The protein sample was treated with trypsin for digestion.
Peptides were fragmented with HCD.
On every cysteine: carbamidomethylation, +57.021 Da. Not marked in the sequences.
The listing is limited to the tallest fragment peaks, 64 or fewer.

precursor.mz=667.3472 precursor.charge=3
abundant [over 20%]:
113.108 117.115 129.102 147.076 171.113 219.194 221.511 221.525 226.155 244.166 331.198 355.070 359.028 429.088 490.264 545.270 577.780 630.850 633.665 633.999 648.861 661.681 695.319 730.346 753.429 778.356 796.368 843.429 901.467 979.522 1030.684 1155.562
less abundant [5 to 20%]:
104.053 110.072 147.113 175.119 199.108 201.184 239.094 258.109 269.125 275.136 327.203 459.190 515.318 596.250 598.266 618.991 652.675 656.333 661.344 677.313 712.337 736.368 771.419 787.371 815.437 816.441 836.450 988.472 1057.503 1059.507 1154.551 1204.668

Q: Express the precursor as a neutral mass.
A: In daltons, 1999.020, from (m/z − 1.00728) × 3.

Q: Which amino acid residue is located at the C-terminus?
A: Lysine, K.

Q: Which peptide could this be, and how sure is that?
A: TPMEHVTPKPETHLASPK
Match probability: 0.99
Competing matches: none

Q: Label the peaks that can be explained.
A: 979.52: y(9), 226.16: y(2)-H2O, 634.00: y(17)^3+i, 490.26: y(9)^2, 129.10: y(1)-H2O, 244.17: y(2), 171.11: a(2), 796.37: b(7), 633.67: y(17)^3, 901.47: y(16)^2, 778.36: b(7)-H2O, 661.68: prec-H2O^3+i, 331.20: y(3), 753.43: y(7), 695.32: b(6), 110.07: immonium H, 147.11: y(1), 327.20: TPK internal, 199.11: b(2), 104.05: immonium M, 661.34: prec-H2O^3, 596.25: b(5), 677.31: b(6)-H2O, 515.32: y(5), 771.42: y(14)^2, 459.19: b(4), 1204.67: y(11)